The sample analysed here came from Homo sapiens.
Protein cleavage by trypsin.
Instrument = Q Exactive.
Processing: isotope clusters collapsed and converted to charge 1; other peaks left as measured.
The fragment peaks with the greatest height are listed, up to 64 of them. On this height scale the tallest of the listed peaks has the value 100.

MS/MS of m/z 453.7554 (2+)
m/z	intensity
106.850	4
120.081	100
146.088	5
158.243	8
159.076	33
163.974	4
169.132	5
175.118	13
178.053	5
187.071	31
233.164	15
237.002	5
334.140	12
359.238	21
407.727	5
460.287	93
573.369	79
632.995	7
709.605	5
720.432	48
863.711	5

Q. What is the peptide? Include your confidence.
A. DAFLTLAR
Match probability: 99%

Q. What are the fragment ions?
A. 120.081 is imm(F), 159.076 is a2, 175.118 is y1, 187.071 is b2, 334.140 is b3, 359.238 is y3, 460.287 is y4, 573.369 is y5, 720.432 is y6

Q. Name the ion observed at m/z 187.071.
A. The peak at m/z 187.071 is b2: the first 2 residues (DA), charge 1+.